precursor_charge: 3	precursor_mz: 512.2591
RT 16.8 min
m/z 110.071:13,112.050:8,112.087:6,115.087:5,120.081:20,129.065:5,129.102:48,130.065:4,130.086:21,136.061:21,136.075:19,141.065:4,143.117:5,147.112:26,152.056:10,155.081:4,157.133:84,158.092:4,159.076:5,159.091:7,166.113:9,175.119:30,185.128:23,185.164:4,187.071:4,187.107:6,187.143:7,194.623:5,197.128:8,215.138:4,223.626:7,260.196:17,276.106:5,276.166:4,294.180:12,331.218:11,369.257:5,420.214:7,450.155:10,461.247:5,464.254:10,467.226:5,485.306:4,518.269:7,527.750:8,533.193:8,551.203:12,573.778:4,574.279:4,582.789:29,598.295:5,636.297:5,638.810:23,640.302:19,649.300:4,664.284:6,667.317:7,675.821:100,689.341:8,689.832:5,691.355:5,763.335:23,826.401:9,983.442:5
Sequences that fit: {"AIADEQAQFTERR": 0.99}
Calculated mass: 1533.7536 Da | Explained intensity: 45% | Backbone bonds with an ion: 6 of 12 | Measured neutral mass: 1533.755 Da
Ions assigned: 175.119: y1, 331.218: y2, 166.113: y2^2, 518.269: y8^2, 582.789: y9^2, 640.302: y10^2, 675.821: y11^2, 185.128: b2, 158.092: y1-NH3, 691.355: y5-NH3, 573.778: y9-H2O^2, 574.279: y9-NH3^2, 157.133: a2, 159.076: int AD-CO, 187.071: int AD, 112.087: immonium R-NH3, 120.081: immonium F

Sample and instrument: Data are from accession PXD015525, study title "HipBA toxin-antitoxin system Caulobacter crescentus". The sample material stems from Caulobacter vibrioides NA1000. Recorded for this sample: strain: NA1000; material: cells; genotype: wild type; time: exponential phase; medium: PYE; extract: SCX fraction, IMAC phosphopeptide enrichment. Proteolysis was carried out with trypsin. Data were collected with HCD fragmentation on Q Exactive.